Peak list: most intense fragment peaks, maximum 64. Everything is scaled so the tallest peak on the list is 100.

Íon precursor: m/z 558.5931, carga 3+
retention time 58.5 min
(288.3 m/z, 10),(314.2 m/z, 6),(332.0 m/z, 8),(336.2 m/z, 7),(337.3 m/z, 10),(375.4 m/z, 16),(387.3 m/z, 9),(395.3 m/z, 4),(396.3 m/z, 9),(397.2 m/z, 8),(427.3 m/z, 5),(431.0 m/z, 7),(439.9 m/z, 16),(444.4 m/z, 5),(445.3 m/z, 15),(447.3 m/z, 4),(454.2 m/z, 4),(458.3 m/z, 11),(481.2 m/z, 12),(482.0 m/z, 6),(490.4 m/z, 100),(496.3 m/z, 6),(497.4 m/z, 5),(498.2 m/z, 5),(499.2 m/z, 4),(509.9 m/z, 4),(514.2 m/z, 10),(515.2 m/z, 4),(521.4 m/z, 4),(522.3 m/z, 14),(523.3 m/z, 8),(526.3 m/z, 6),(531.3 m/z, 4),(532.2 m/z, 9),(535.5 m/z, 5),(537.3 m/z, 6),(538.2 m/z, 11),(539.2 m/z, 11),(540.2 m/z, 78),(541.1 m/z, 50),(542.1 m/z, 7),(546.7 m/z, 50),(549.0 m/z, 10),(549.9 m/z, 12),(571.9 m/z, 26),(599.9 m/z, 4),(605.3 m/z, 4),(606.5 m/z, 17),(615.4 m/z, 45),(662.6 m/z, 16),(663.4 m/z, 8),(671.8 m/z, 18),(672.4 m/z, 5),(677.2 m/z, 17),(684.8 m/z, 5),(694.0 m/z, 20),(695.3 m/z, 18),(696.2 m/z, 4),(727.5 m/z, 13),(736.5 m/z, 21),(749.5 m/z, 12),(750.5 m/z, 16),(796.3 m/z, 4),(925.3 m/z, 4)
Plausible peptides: {"DSELSYTESGM(ox)AVLR": "confident, 99%"}
Modifications: oxidation on M11; Elemental formula: C69H112N18O28S; Error: -2.4 ppm; Bond coverage: 12 of 14; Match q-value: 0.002; Source protein: Single-stranded DNA-binding protein (ssb, O51141); Residues: 16-30; Protein's organism: Borreliella burgdorferi; Observed mass: 1672.757 Da; Order taken from the database: D1-S2, S9-G10
Fragment assignments:
y9^2: 490.4
y11^2: 615.4
y10^2: 571.9
y13^2: 736.5
b13^2: 694.0
y12^2: 671.8
b6: 695.3
y11-18^2: 606.5
b14^2: 750.5
y7^2: 375.4
y8^2: 439.9
b4: 445.3
y7: 749.5
y4: 458.3
y2: 288.3
b5-18: 514.2
y3: 387.3
b5: 532.2
b3-18: 314.2
b4-18: 427.3
b5-18 isotope: 515.2
y5: 605.3
b7: 796.3
b6 isotope: 696.2
b8: 925.3

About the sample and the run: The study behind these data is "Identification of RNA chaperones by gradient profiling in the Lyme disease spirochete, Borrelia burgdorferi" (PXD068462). This sample is of Borreliella burgdorferi origin. The sample: run type: fraction series; strain: B31-5A4; material: cell lysate; medium: BSK-II medium; extract: glycerol gradient 10-40% fraction; fraction: fraction 3. The peptides result from digestion with trypsin. Recorded with CID fragmentation (instrument: LTQ Orbitrap Velos). Fragment m/z values are accurate only to about 0.5.